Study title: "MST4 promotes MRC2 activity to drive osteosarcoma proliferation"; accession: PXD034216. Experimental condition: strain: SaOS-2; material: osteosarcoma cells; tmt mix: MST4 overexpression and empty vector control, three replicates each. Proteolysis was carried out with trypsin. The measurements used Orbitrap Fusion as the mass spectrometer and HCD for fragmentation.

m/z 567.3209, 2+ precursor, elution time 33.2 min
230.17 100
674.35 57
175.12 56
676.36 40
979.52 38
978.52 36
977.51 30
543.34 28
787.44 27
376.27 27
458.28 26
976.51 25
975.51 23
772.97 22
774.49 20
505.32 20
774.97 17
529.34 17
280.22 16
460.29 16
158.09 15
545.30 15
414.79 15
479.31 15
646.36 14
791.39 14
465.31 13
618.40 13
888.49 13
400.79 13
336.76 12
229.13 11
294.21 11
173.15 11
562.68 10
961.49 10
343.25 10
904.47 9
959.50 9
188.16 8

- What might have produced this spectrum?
  [TMT6plex]-LDSELTAR
Confidence: 99%

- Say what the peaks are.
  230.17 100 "cleaved tag"
674.35 57 "b4"
175.12 56 "y1"
676.36 40 "y6"
979.52 38 "?"
978.52 36 "?"
977.51 30 "?"
543.34 28 "?"
787.44 27 "b5"
376.27 27 "?"
458.28 26 "b2"
976.51 25 "?"
975.51 23 "?"
772.97 22 "?"
774.49 20 "?"
505.32 20 "?"
774.97 17 "?"
529.34 17 "?"
280.22 16 "?"
460.29 16 "y4"
158.09 15 "y1-17"
545.30 15 "b3"
414.79 15 "?"
479.31 15 "?"
646.36 14 "a4"
791.39 14 "y7"
465.31 13 "?"
618.40 13 "?"
888.49 13 "b6"
400.79 13 "?"
336.76 12 "?"
229.13 11 "y2-17"
294.21 11 "?"
173.15 11 "?"
562.68 10 "?"
961.49 10 "?"
343.25 10 "b1"
904.47 9 "?"
959.50 9 "?"
188.16 8 "?"

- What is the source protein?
  Protein diaphanous homolog 1 (DIAPH1, O60610), residues 488 to 495 (other genes whose proteins hold it: 1).

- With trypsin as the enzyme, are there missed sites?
  There are none.

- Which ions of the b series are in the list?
  b1, b2, b3, b4, b5 and b6.

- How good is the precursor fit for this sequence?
  Calculated m/z: 567.3218; error: -1.6 ppm.